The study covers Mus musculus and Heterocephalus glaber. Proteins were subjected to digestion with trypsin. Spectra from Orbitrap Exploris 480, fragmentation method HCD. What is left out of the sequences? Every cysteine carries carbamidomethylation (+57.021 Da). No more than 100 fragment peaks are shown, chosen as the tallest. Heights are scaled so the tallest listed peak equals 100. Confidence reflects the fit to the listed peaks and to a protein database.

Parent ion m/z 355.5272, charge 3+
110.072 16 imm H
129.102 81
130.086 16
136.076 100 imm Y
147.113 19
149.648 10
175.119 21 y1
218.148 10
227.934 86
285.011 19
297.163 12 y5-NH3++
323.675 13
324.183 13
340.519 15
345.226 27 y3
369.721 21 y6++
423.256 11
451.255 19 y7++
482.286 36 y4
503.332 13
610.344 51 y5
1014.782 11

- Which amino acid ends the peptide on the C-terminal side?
  Arginine, symbol R.

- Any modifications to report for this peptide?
  Nope.

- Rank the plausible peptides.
    YYKQHGIR, probability 0.99

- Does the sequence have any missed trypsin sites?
  Total missed: 1 (after K3).

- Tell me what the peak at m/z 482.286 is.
  At m/z 482.286 the ion is y4, which denotes the last 4 residues (HGIR), charge 1+.

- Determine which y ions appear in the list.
  y1, y3, y4, y5, y6 and y7.

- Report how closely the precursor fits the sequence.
  Calculation gives m/z 355.5260, hence an error of +3.2 ppm.